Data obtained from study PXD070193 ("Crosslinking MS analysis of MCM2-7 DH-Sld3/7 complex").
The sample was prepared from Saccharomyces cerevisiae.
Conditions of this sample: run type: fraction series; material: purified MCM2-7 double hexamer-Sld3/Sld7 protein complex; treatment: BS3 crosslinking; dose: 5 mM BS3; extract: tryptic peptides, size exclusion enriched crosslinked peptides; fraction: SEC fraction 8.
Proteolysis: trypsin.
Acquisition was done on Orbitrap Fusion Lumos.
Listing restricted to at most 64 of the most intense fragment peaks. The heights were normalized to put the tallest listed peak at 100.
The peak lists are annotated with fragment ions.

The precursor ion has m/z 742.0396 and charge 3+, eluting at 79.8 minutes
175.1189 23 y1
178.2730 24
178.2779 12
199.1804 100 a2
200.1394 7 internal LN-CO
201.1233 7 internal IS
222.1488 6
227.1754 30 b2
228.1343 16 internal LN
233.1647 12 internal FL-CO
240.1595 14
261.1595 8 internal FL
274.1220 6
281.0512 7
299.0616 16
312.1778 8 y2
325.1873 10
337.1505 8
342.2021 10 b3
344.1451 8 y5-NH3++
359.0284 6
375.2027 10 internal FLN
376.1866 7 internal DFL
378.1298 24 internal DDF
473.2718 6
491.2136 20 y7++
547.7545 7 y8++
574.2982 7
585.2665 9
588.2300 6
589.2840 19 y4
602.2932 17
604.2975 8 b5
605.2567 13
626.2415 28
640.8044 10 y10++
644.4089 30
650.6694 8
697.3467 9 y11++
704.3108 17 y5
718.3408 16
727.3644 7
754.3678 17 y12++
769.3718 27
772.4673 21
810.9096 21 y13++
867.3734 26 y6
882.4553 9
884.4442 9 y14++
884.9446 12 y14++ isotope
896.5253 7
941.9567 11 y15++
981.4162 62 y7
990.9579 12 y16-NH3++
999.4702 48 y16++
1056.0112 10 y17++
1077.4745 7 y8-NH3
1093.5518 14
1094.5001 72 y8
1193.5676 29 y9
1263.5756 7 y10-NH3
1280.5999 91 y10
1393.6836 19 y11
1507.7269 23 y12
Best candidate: LIDDFLNISVLNYDNYHR - 99%
Chemical formula: C101H150N26O31
Theoretical neutral mass: 2223.0960 Da
Observed mass: 2223.097 Da